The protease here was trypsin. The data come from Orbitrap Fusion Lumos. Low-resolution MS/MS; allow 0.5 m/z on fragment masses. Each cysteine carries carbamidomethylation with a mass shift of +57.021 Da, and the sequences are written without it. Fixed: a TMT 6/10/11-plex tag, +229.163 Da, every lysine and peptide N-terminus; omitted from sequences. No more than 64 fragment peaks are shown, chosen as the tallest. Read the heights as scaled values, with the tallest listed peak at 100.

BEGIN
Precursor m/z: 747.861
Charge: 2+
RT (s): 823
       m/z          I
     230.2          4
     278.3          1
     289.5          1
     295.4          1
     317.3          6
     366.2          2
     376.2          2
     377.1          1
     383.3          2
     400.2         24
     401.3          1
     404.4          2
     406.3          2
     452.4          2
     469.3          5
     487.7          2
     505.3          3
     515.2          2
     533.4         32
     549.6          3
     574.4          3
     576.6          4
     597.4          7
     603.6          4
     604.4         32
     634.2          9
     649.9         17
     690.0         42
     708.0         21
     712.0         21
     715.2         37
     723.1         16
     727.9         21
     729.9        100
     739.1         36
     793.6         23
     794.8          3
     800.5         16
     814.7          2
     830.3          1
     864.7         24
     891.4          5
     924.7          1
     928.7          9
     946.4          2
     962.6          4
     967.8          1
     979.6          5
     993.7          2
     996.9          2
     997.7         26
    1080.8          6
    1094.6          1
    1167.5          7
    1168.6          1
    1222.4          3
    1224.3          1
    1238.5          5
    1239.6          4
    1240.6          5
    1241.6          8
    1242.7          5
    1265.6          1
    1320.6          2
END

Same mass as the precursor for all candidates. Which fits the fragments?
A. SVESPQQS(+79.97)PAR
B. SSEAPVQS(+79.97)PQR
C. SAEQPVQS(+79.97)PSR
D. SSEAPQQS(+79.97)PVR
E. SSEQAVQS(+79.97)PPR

It's B: SSEAPVQS(+79.97)PQR. The number of matched b and y ions is 3 for A, 11 for B, 3 for C, 8 for D and 5 for E.

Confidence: 0.99
Matched peaks: 317.3 b1, 400.2 y3, 401.3 y3 isotope, 404.4 b2, 469.3 y4-H3PO4, 505.3 a3, 515.2 b3-H2O, 533.4 b3, 597.4 y5-H3PO4, 604.4 b4, 739.1 precursor-H2O^2+, 793.6 y7-H3PO4, 800.5 b6, 864.7 y8-H3PO4, 891.4 y7, 928.7 b7, 962.6 y8, 997.7 b8-H3PO4, 1080.8 y10-H3PO4, 1094.6 b9-H3PO4